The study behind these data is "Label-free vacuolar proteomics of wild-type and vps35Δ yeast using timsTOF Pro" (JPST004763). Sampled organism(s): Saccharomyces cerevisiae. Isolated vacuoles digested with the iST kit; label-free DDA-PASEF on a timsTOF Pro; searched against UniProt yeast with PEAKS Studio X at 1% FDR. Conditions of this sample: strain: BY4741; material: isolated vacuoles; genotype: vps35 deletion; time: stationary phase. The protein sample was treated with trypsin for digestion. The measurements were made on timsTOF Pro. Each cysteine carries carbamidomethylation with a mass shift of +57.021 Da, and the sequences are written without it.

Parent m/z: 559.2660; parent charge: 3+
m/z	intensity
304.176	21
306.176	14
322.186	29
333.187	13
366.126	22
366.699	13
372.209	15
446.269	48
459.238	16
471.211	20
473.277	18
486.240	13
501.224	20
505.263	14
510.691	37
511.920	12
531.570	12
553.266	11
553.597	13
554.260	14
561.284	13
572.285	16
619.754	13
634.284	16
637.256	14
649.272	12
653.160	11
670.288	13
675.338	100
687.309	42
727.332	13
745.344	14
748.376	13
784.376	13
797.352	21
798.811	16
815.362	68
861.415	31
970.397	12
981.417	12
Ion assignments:
304.176 b3-H2O
322.186 b3
333.187 y3
366.126 int(SYD)
446.269 y4
486.240 y8-H2O++
501.224 b8++
572.285 b5
634.284 y10++
675.338 y6
687.309 b6
797.352 b7-H2O
815.362 b7
861.415 y7
Candidate: HAISYDQWNDIASR (prob. 0.99)
Mods: none | Calculated monoisotopic mass: 1674.7750 Da | Error: +0.7 ppm | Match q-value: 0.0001 | From protein: Triacylglycerol lipase 5 (TGL5, Q12043) | Protein's organism: Saccharomyces cerevisiae | Measured neutral mass: 1674.776 Da